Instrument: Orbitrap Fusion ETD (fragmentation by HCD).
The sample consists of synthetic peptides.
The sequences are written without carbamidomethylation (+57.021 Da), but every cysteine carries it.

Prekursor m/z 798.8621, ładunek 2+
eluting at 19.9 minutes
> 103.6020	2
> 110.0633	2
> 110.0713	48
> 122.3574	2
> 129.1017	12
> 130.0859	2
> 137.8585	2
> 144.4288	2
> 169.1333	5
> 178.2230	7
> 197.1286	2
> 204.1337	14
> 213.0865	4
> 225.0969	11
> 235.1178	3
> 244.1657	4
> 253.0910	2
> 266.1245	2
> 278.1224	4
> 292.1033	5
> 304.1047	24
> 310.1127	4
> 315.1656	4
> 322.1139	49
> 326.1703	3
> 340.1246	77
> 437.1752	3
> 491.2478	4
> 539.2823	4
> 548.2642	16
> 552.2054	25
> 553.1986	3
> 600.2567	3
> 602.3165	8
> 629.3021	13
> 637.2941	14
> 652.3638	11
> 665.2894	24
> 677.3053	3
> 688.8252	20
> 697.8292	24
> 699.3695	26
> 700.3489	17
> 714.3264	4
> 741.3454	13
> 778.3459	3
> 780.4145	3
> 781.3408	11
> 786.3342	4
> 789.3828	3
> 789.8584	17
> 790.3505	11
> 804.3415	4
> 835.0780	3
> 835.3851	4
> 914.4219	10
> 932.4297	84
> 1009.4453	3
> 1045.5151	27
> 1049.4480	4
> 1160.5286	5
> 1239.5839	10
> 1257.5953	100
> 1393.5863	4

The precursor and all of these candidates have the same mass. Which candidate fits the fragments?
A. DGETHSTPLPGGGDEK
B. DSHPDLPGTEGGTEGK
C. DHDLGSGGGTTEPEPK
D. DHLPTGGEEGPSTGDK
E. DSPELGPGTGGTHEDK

Selected: B, DSHPDLPGTEGGTEGK. Matching b and y ions: 1 for A, 19 for B, 5 for C, 3 for D and 3 for E.

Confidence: 99%
Ions assigned: immonium H at 110.0713, y1-H2O at 129.1017, y1-NH3 at 130.0859, y2 at 204.1337, int PD at 213.0865, int SH at 225.0969, int HP at 235.1178, y3-H2O at 315.1656, b3-H2O at 322.1139, int PDL at 326.1703, b3 at 340.1246, b4 at 437.1752, y5 at 491.2478, y6 at 548.2642, b5 at 552.2054, y13(2+) at 629.3021, a6 at 637.2941, b6 at 665.2894, y7 at 677.3053, y14-H2O(2+) at 688.8252, y14(2+) at 697.8292, y15(2+) at 741.3454, y8 at 778.3459, precursor-H2O(2+) at 789.8584, precursor-NH3(2+) at 790.3505, y9 at 835.3851, y10-H2O at 914.4219, y10 at 932.4297, y11 at 1045.5151, b10 at 1049.4480, y12 at 1160.5286, y13-H2O at 1239.5839, y13 at 1257.5953, b14 at 1393.5863